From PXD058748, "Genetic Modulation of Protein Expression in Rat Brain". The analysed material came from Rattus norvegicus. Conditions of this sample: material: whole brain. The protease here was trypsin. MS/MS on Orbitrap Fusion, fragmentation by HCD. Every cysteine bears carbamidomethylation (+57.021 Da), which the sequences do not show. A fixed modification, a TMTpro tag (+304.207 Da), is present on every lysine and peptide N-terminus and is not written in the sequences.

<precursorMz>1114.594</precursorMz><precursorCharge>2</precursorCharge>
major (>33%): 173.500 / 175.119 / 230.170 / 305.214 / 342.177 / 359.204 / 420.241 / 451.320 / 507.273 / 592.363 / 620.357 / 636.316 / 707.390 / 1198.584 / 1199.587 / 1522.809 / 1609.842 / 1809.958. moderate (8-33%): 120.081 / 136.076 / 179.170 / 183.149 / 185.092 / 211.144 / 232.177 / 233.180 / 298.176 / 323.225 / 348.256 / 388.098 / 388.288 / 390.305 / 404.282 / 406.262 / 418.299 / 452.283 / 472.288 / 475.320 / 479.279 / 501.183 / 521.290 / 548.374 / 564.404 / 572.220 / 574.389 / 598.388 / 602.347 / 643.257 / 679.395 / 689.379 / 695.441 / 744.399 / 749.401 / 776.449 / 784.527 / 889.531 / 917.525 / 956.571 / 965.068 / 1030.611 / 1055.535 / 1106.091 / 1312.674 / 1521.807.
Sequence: DSLSPLIGSFYGSQLPSR - almost certain, 99%
Elemental formula: C94[13C]7H159N23[15N]2O31
Theoretical neutral mass: 2227.1809 Da
Intensity explained: 53%
Bond coverage: 10 of 17
Protein match: CUB and Sushi multiple domains 2 (Csmd2, A0ABK0LJ80)
Residues: 1579-1596
Taxon: Rattus norvegicus
Order not shown by the fragments: P5-L6, G8-Y11, G12-Q14, P16-S17
Peak identities: [(175.12, "y1+"), (359.20, "y3+"), (472.29, "y4+"), (744.40, "y7+"), (1198.58, "y11+"), (1521.81, "y14+"), (420.24, "b1+"), (507.27, "b2+"), (620.36, "b3+"), (707.39, "b4+"), (917.53, "b6+"), (1030.61, "b7+"), (342.18, "y3-NH3+"), (602.35, "b3-H2O+"), (689.38, "b4-H2O+"), (479.28, "a2+"), (592.36, "a3+"), (679.40, "a4+"), (889.53, "a6+"), (1106.09, "parent-NH3++"), (183.15, "int. PL-CO"), (185.09, "int. SP"), (211.14, "int. PL"), (298.18, "int. LSP"), (120.08, "imm(F)"), (136.08, "imm(Y)"), (305.21, "tag ion"), (1199.59, "y11+ iso1")]